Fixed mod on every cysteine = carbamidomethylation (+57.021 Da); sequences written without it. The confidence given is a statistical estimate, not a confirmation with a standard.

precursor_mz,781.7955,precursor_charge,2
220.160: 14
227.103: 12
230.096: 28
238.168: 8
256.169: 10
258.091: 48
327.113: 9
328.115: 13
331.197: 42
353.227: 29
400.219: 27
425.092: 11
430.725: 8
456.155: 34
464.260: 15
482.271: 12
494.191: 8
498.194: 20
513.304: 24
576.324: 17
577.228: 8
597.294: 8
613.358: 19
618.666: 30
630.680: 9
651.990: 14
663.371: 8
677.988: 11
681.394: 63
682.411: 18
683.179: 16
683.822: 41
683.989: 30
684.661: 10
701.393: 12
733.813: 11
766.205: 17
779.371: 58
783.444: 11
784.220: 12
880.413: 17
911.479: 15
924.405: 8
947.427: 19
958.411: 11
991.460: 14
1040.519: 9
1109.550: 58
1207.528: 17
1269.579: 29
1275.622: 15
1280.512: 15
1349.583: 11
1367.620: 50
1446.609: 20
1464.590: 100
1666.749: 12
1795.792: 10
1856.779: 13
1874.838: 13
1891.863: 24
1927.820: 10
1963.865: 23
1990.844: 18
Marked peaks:
- 230.096: a2
- 258.091: b2
- 327.113: b3-H3PO4
- 331.197: y3
- 400.219: y4-H3PO4
- 425.092: b3
- 456.155: b4-H3PO4
- 498.194: y4
- 513.304: y5-H3PO4
- 681.394: y7-H3PO4
- 683.179: b5
- 766.205: b6-H2O
- 779.371: y7
- 784.220: b6
- 880.413: y8
- 911.479: y9-H3PO4
- 991.460: y9-H2O
- 1040.519: y10-H3PO4
- 1207.528: y11-H3PO4
Top candidate: PCS(+79.97)EETPAIS(+79.97)PSK (98%)
Mods: phosphorylation on S3 and phosphorylation on S10 | Matched intensity: 36% | Bond coverage: 6 of 12 | Source protein: Isoform 2 of Deoxyuridine 5'-triphosphate nucleotidohydrolase, mitochondrial (DUT, P33316-2) | Location: 2-14 | Neutral mass: 1561.576 Da

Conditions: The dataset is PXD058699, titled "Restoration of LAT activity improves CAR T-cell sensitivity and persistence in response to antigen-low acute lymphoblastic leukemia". Material from Homo sapiens was analysed. Proteins were proteolysed with trypsin. MS instrument: Q Exactive HF-X. Fragments with a clear isotope pattern were recalculated as singly charged ions.